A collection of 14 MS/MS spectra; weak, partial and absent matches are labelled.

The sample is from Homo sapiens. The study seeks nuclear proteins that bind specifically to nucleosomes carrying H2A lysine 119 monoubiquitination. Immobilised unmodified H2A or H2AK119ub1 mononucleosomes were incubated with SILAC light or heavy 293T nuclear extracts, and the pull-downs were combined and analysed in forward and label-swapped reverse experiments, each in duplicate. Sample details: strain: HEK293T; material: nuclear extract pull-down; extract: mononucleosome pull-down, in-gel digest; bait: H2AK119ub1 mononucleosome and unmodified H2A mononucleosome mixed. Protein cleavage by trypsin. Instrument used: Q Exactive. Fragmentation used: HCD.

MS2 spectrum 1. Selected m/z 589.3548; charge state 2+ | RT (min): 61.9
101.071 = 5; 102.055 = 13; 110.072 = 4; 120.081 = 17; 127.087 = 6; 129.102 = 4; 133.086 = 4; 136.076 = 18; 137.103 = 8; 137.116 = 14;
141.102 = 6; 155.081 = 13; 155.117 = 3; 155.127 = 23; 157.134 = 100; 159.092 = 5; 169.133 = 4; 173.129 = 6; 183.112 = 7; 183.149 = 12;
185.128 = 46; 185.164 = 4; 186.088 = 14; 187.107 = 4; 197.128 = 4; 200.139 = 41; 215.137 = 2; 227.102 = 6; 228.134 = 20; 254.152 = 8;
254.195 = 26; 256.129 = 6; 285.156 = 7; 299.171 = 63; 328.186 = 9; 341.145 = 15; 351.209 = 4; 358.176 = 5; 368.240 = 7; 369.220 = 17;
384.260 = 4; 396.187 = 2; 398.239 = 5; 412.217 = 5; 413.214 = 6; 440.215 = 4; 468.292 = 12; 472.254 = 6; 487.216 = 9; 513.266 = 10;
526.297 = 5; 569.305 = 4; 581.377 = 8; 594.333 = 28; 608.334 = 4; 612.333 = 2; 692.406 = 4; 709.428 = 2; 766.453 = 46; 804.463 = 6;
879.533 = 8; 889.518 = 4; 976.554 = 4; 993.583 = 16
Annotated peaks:
155.13 y1 +K[Label:13C(6)15N(2)]
254.20 y2 +V
369.22 y3 +D
468.29 y4 +V
581.38 y5 +L
709.43 y6 +Q
766.45 y7 +G
879.53 y8 +I
993.58 y9 +N
185.13 b2 +AI
299.17 b3 +N
137.12 y1-H2O
351.21 y3-H2O
976.55 y9-NH3
692.41 b7-H2O
157.13 a2
186.09 int GQ
200.14 int IN-CO
228.13 int IN
285.16 int NIG
328.19 int LVD
398.24 int INIG
413.21 int NIGQ
101.07 Q immonium
Call: AINIGQLVDVK[Label:13C(6)15N(2)] [99%]
Calculated mass: 1176.6958 Da
Cleavages seen: 9 of 10
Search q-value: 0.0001
From protein: Protein RRP5 homolog (PDCD11, Q14690)
Position in protein: 632-642
Organism: Homo sapiens
Precursor neutral mass: 1176.695 Da
Residues the ladder does not order: A1-I2

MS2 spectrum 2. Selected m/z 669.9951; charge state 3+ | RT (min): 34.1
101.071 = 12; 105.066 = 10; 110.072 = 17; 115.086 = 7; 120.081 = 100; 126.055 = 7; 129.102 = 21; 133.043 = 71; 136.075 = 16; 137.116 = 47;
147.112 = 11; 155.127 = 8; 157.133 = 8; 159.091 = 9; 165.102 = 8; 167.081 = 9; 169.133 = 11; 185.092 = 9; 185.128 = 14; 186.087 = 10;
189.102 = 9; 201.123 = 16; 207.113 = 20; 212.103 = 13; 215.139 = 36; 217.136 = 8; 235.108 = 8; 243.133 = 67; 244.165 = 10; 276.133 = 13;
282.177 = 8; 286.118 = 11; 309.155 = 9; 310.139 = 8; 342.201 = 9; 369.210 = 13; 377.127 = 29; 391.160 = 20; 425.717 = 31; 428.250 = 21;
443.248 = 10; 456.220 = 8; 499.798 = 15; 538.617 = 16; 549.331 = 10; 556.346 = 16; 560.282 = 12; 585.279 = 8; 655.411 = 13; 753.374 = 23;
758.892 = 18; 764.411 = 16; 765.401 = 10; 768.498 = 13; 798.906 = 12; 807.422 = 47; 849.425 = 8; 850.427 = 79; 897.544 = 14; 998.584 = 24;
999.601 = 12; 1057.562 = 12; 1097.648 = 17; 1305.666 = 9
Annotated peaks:
185.13 y1 +R[Label:13C(6)15N(4)]
282.18 y2 +P
369.21 y3 +S
585.28 y5 +SE
753.37 y7 +PA
850.43 y8 +P
425.72 y8++
1057.56 y10 +AK[Label:13C(6)15N(2)]
1305.67 y12 +FT
758.89 y14++ +PN
807.42 y15++ +P
538.62 y15+++
235.11 b2 +FS
798.91 y15-NH3++
377.13 b3-H2O
207.11 a2
309.16 int PPN
456.22 int PPNF
120.08 F immonium
133.04 C(cam) immonium
Call: FSC[Carbamidomethyl]PPNFTAK[Label:13C(6)15N(2)]PPASESPR[Label:13C(6)15N(4)] [99%]
Calculated mass: 2006.9639 Da
Cleavages seen: 11 of 17
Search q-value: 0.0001
From protein: DNA-directed RNA polymerase I subunit RPA34 (POLR1G, O15446)
Position in protein: 12-29
Organism: Homo sapiens
Precursor neutral mass: 2006.963 Da
Residues the ladder does not order: F1-S2, P5-N6, F7-T8, A9-K10, P12-A13, S14-E15

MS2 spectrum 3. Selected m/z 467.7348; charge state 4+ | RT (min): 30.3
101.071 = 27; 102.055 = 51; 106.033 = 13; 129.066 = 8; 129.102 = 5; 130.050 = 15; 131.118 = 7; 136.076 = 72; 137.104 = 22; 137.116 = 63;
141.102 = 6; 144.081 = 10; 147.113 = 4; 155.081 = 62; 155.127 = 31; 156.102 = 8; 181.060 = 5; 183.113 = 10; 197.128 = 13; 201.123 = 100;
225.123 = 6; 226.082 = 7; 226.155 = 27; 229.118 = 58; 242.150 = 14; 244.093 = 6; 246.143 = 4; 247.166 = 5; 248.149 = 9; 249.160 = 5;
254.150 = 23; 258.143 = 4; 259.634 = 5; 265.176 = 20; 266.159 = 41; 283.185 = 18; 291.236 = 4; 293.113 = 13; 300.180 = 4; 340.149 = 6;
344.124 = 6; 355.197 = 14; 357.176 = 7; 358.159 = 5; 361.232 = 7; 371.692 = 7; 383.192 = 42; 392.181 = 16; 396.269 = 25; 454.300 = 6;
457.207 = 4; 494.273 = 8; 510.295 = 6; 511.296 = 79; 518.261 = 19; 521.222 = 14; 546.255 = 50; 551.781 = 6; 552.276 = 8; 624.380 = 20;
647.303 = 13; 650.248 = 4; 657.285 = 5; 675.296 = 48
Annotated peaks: none
Call: no peptide assigned
Precursor neutral mass: 1866.910 Da

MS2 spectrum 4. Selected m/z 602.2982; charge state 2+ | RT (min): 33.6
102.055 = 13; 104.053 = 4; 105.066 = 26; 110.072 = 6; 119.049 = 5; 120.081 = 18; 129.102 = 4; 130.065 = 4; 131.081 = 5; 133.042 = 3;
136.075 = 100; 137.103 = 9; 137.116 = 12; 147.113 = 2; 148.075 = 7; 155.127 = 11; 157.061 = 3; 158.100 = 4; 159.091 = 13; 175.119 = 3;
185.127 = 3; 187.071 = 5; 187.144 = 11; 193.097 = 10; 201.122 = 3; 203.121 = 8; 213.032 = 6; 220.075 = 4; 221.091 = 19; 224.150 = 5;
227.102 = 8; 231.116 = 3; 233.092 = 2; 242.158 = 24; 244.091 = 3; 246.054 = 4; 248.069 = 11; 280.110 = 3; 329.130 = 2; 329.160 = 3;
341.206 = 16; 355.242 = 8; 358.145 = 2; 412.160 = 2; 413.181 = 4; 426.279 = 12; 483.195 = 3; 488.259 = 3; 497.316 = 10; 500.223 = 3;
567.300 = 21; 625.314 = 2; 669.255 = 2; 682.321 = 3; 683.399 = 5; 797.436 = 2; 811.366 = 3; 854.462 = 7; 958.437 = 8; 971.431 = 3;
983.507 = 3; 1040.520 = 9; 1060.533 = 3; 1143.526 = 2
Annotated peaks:
155.13 y1 +K[Label:13C(6)15N(2)]
242.16 y2 +S
355.24 y3 +I
426.28 y4 +A
497.32 y5 +A
683.40 y6 +W
797.44 y7 +N
854.46 y8 +G
983.51 y9 +E
1040.52 y10 +G
221.09 b2 +YG
137.12 y1-H2O
224.15 y2-H2O
193.10 a2
185.13 int AI
187.07 int GE
201.12 int IS
244.09 int GEG
329.16 int WAA
102.06 E immonium
136.08 Y immonium
159.09 W immonium
Call: YGEGNWAAISK[Label:13C(6)15N(2)] [99%]
Calculated mass: 1202.5811 Da
Cleavages seen: 10 of 10
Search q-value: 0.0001
From protein: Telomeric repeat-binding factor 2 (TERF2, Q15554)
Position in protein: 507-517
Organism: Homo sapiens
Precursor neutral mass: 1202.582 Da
Residues the ladder does not order: none

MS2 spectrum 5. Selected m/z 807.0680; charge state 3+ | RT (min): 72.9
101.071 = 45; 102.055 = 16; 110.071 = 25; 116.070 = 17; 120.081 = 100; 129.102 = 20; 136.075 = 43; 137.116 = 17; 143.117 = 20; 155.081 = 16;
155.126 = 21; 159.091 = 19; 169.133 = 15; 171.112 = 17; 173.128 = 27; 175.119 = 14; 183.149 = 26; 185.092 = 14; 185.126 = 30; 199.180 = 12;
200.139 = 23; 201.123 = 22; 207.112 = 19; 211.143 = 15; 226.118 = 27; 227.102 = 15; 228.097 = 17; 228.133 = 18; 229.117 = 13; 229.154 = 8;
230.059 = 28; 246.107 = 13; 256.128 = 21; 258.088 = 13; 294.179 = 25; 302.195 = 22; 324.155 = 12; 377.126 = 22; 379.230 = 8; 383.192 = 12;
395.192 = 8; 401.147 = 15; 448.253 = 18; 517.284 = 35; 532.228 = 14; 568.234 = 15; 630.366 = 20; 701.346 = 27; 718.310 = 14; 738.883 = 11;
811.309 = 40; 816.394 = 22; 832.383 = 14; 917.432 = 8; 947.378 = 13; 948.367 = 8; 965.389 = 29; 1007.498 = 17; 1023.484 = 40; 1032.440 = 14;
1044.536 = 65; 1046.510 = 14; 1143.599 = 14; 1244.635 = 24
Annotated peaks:
155.13 y1 +K[Label:13C(6)15N(2)]
302.20 y2 +F
517.28 y4 +SQ
630.37 y5 +L
1044.54 y9
1143.60 y10 +V
1244.64 y11 +T
568.23 b5
811.31 b7 +NE
965.39 b9 +PG
137.12 y1-H2O
207.11 y3-NH3++
947.38 b9-H2O
948.37 b9-NH3
101.07 Q immonium
102.06 E immonium
110.07 H immonium
120.08 F immonium
Call: AETHENEPGPLTVGDELLSQFK[Label:13C(6)15N(2)] [90%]
Calculated mass: 2418.1794 Da
Cleavages seen: 10 of 21
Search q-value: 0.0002
From protein: Chromodomain-helicase-DNA-binding protein 1 (CHD1, O14646)
Position in protein: 999-1020
Organism: Homo sapiens
Precursor neutral mass: 2418.182 Da
Residues the ladder does not order: A1-E5, N6-E7, P8-G9, P10-L11, G14-L17, S19-Q20

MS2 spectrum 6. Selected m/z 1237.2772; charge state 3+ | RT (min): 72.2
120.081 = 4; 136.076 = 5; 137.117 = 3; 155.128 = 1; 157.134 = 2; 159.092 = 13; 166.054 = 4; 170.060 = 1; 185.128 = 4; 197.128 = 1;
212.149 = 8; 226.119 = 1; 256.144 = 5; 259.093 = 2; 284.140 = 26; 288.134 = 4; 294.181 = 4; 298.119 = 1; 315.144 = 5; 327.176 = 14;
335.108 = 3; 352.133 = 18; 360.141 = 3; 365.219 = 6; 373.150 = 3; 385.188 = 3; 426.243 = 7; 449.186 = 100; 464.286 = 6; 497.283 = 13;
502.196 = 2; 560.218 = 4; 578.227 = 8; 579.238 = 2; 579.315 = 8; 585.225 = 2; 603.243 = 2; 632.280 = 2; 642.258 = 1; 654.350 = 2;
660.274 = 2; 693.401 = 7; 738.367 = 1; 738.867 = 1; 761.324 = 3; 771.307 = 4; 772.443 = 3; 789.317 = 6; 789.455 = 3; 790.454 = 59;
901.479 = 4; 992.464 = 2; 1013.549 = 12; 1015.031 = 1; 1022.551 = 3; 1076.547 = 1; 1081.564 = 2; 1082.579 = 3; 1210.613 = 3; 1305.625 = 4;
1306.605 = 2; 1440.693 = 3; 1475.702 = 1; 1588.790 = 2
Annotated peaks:
155.13 y1 +K[Label:13C(6)15N(2)]
212.15 y2 +G
327.18 y3 +D
426.24 y4 +V
497.28 y5 +A
693.40 y7 +PV
790.45 y8 +P
1081.56 y10 +YQ
1210.61 y11 +E
1440.69 y13 +TE
185.13 b2 +LA
1076.55 b9
1305.63 b11 +ND
738.37 b13++ +LG
1588.79 b14 +L
137.12 y1-H2O
579.32 y6-NH3
772.44 y8-H2O
901.48 y9-NH3
1306.61 b22-NH3++
157.13 a2
294.18 int PPV
360.14 int TEE
365.22 int PPVA
464.29 int PPVAV
120.08 F immonium
136.08 Y immonium
159.09 W immonium
738.87 b13++ M+1
Call: LAEPQLR[Label:13C(6)15N(4)]EENDLGLFGYWQTEEYQPPVAVDGK[Label:13C(6)15N(2)] [90%]
Calculated mass: 3708.8067 Da
Cleavages seen: 15 of 31
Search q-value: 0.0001
From protein: DNA repair protein complementing XP-C cells (XPC, Q01831)
Position in protein: 719-750
Organism: Homo sapiens
Precursor neutral mass: 3708.810 Da
Residues the ladder does not order: L1-A2, E3-E9, N10-D11, L12-G13, F15-Q19, T20-E21, Y23-Q24, P26-V27

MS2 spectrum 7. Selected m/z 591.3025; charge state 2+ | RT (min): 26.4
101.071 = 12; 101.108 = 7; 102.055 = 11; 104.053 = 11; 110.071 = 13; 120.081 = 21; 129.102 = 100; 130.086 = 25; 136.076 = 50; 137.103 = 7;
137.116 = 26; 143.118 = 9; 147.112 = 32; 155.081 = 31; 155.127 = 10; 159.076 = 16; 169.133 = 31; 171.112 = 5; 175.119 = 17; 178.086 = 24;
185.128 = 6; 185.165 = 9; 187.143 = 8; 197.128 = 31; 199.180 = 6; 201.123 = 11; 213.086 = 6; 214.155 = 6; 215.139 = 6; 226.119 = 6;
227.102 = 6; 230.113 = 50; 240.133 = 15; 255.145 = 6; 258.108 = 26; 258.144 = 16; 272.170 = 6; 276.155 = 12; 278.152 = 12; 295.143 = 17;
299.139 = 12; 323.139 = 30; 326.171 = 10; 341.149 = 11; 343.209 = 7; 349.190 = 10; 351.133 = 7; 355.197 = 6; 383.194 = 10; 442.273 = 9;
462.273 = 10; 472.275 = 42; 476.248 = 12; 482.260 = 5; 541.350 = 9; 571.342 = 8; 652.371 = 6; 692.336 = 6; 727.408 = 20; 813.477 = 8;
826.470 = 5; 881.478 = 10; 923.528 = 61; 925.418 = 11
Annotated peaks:
147.11 y1 +K
278.15 y2 +M
349.19 y3 +A
462.27 y4 +L
258.14 b2 +KQ[Deamidated]
129.10 y1-H2O
130.09 y1-NH3
240.13 b2-H2O
101.11 a1
104.05 M immonium
120.08 F immonium
Call: KQ[Deamidated]NNFSLAMK [45%]; KQN[Deamidated]NFSLAMK [25%]; KQNN[Deamidated]FSLAMK [15%]; another sequence or form [15%]
Too few site-determining ions to place the modification firmly.
From protein: DNA-dependent protein kinase catalytic subunit (PRKDC, P78527)
Position in protein: 3248-3257
Organism: Homo sapiens
Precursor neutral mass: 1180.590 Da

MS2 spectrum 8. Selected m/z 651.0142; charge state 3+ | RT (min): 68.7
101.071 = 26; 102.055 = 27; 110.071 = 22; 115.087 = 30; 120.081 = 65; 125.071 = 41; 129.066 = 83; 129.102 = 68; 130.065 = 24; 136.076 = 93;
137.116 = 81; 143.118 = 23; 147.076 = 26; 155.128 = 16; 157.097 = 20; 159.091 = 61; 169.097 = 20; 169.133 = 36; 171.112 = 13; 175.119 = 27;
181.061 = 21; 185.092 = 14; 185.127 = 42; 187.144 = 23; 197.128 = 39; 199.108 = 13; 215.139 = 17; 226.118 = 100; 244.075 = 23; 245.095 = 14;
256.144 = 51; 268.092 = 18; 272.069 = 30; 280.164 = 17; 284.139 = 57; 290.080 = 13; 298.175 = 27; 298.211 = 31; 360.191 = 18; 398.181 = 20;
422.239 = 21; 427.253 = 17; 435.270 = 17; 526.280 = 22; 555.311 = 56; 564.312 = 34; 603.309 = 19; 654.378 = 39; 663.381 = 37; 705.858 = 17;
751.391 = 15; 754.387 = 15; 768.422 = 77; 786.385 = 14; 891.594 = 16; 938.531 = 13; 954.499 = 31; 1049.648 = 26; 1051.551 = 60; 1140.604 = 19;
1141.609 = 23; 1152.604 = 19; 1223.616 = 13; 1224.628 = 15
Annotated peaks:
185.13 y1 +R[Label:13C(6)15N(4)]
298.21 y2 +L
427.25 y3 +E
555.31 y4 +Q
654.38 y5 +V
768.42 y6 +N
954.50 y7 +W
1051.55 y8 +P
526.28 y8++
1152.60 y9 +T
215.14 b2 +LT
603.31 b5 +YPQ
751.39 y6-NH3
197.13 b2-H2O
360.19 b3-H2O
187.14 a2
280.16 int PVT-H2O
298.18 int PVT
398.18 int PWN
422.24 int PQPV
101.07 Q immonium
102.06 E immonium
136.08 Y immonium
159.09 W immonium
Call: LTYPQPVTPWNVQELR[Label:13C(6)15N(4)] [99%]
Calculated mass: 1950.0239 Da
Cleavages seen: 11 of 15
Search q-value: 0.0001
From protein: DNA-directed RNA polymerase I subunit RPA1 (POLR1A, O95602)
Position in protein: 466-481
Organism: Homo sapiens
Precursor neutral mass: 1950.021 Da
Residues the ladder does not order: L1-T2, Y3-Q5, P6-V7

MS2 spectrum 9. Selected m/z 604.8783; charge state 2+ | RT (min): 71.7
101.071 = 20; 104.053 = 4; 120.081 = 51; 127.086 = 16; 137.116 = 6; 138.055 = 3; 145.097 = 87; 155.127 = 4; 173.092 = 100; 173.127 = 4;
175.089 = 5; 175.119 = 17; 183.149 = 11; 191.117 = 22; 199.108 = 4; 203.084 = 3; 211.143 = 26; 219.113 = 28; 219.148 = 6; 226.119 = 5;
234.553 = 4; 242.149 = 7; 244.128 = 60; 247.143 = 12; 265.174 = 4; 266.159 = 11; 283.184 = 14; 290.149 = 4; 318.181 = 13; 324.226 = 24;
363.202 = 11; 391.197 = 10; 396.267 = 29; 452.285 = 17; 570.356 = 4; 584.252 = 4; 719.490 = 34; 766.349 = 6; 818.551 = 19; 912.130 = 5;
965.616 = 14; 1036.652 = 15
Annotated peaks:
155.13 y1 +K[Label:13C(6)15N(2)]
283.18 y2 +Q
396.27 y3 +L
719.49 y6 +LPI
818.55 y7 +V
965.62 y8 +F
1036.65 y9 +A
173.09 b2 +TA
244.13 b3 +A
391.20 b4 +F
137.12 y1-H2O
265.17 y2-H2O
266.16 y2-NH3
226.12 b3-H2O
145.10 a2
363.20 a4
183.15 int LP-CO
191.12 int AF-CO
211.14 int LP
219.11 int AF
219.15 int FV-CO
242.15 int LQ
247.14 int FV
290.15 int AAF
318.18 int AFV
324.23 int LPI
452.29 int PILQ
101.07 Q immonium
120.08 F immonium
Call: TAAFVLPILQK[Label:13C(6)15N(2)] [99%]
Calculated mass: 1207.7420 Da
Cleavages seen: 7 of 10
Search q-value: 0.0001
From protein: Probable ATP-dependent RNA helicase DDX49 (DDX49, Q9Y6V7)
Position in protein: 53-63
Organism: Homo sapiens
Precursor neutral mass: 1207.742 Da
Residues the ladder does not order: T1-A2, L6-I8

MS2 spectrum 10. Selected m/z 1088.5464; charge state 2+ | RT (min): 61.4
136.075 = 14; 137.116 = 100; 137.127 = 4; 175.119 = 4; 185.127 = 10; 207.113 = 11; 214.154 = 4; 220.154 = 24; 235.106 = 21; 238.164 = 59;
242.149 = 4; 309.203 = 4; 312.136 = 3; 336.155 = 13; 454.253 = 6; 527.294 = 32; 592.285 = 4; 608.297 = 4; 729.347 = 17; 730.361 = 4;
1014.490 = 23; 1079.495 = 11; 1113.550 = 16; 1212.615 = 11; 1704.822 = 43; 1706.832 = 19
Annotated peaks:
185.13 y1 +R[Label:13C(6)15N(4)]
527.29 y4 +GWV
729.35 y6 +SD
1014.49 y9 +GID
1113.55 y10 +V
1212.62 y11 +V
1704.82 y15
235.11 b2 +YA
336.16 b3 +T
1706.83 b16
730.36 y13-NH3++
454.25 b4-H2O
207.11 a2
220.15 int TK[Label:13C(6)15N(2)]-H2O
238.16 int TK[Label:13C(6)15N(2)]
136.08 Y immonium
Call: YATK[Label:13C(6)15N(2)]PMTYVVGIDSDGWVR[Label:13C(6)15N(4)] [99%]
Calculated mass: 2175.0789 Da
Cleavages seen: 10 of 18
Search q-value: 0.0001
From protein: DNA repair protein complementing XP-C cells (XPC, Q01831)
Position in protein: 561-579
Organism: Homo sapiens
Precursor neutral mass: 2175.078 Da
Residues the ladder does not order: Y1-A2, P5-Y8, G11-D13, S14-D15, W17-V18

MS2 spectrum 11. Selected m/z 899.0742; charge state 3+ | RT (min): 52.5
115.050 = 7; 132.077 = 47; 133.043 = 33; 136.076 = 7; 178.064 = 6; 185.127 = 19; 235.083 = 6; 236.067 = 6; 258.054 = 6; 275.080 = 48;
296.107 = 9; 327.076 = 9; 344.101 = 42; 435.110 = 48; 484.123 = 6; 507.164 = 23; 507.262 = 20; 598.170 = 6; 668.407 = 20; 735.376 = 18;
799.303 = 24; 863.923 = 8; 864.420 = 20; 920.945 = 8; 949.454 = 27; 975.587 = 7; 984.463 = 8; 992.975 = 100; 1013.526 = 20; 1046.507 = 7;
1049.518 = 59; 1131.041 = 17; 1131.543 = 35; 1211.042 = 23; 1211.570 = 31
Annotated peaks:
864.42 y16++
992.98 y18++ +WA
1049.52 y19++ +L
1131.04 y20++ +Y
275.08 b2 +NC[Carbamidomethyl]
435.11 b3 +C[Carbamidomethyl]
598.17 b4 +Y
984.46 y18-NH3++
258.05 b2-NH3
133.04 C(cam) immonium
136.08 Y immonium
1131.54 y20++ M+1
Call: NC[Carbamidomethyl]C[Carbamidomethyl]YLWAVQSTQDSEGDVLSLHL [60%]; another sequence or form [40%]
Precursor neutral mass: 2694.201 Da

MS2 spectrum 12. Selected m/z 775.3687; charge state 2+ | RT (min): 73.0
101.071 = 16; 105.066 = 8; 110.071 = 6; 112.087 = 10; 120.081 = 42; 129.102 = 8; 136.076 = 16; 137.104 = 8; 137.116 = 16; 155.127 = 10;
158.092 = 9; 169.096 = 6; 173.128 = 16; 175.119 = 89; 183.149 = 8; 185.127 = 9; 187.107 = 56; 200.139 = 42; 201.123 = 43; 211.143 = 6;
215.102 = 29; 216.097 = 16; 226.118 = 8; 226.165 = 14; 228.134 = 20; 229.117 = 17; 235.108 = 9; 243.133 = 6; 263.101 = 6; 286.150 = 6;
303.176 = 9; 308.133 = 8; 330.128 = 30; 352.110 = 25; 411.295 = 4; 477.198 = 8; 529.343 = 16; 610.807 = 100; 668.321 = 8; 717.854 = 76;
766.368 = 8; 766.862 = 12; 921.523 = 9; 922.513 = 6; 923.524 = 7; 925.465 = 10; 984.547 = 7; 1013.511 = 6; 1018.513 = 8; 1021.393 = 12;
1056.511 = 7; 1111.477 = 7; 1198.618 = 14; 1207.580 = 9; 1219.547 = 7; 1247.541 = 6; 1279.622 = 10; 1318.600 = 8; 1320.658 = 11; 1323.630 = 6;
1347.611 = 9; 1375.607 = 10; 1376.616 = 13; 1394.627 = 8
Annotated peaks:
175.12 y1 +R
303.18 y2 +Q
529.34 y4 +LI
1198.62 y9
668.32 y10++ +D[Cation:Na]
717.85 y11++ +V
215.10 b2 +DV
352.11 b3 +D[Cation:Na]
1021.39 b8
1375.61 b11 +LIQ
158.09 y1-NH3
286.15 y2-NH3
1318.60 y10-NH3
187.11 a2
766.37 prec-H2O++
766.86 prec-NH3++
201.12 int VE-CO
229.12 int VE
243.13 int EL
101.07 Q immonium
112.09 R-NH3 immonium
120.08 F immonium
136.08 Y immonium
1376.62 b11 M+1
Call: DVDFMYVELIQR + a sodium ion in place of a proton (+21.982 Da) (site open) [90%]
From protein: DNA-dependent protein kinase catalytic subunit (PRKDC, P78527)
Position in protein: 380-391
Organism: Homo sapiens
Precursor neutral mass: 1548.723 Da

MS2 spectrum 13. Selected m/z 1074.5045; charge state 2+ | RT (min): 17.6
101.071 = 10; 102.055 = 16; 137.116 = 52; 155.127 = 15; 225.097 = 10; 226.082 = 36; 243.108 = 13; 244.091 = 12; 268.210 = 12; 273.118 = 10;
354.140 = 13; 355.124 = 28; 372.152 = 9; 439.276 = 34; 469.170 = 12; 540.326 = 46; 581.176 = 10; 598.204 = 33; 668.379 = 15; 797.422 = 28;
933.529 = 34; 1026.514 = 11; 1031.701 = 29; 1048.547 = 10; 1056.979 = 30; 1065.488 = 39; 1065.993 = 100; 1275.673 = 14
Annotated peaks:
155.13 y1 +K[Label:13C(6)15N(2)]
268.21 y2 +L
439.28 y4 +GN
540.33 y5 +T
668.38 y6 +Q
797.42 y7 +E
933.53 y8 +K[Label:13C(6)15N(2)]
1048.55 y9 +D
1275.67 y11 +NL
243.11 b2 +QN
372.15 b3 +E
137.12 y1-H2O
225.10 b2-H2O
226.08 b2-NH3
354.14 b3-H2O
355.12 b3-NH3
469.17 b4-NH3
598.20 b5-NH3
101.07 a1
1065.49 prec-H2O++
1065.99 prec-NH3++
244.09 int NE
273.12 int TGN
102.06 E immonium
Call: QNENEEENLDK[Label:13C(6)15N(2)]EQTGNLK[Label:13C(6)15N(2)] [99%]
Calculated mass: 2146.9949 Da
Cleavages seen: 11 of 17
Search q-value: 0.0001
From protein: ATP-dependent RNA helicase DDX24 (DDX24, Q9GZR7)
Position in protein: 353-370
Organism: Homo sapiens
Precursor neutral mass: 2146.994 Da
Residues the ladder does not order: Q1-N2, N4-E7, N8-L9, G15-N16

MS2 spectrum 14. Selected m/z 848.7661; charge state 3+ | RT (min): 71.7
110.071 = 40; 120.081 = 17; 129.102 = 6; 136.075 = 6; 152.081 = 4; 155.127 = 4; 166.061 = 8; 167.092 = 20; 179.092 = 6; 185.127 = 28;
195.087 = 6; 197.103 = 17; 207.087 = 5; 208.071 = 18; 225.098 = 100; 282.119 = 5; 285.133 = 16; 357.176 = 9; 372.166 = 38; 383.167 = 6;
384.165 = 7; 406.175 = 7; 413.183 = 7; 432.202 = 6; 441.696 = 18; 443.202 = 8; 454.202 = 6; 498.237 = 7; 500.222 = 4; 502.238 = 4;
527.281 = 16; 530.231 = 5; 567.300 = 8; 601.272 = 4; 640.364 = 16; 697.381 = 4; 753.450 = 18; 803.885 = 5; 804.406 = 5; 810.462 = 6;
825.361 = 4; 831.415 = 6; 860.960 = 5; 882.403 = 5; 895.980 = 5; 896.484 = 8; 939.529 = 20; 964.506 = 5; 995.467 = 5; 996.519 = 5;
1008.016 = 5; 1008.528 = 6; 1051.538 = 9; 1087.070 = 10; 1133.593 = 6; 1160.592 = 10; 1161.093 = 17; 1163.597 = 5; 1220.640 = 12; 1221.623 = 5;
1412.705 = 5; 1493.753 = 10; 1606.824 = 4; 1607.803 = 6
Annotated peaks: none
Call: no confident match
Precursor neutral mass: 2543.276 Da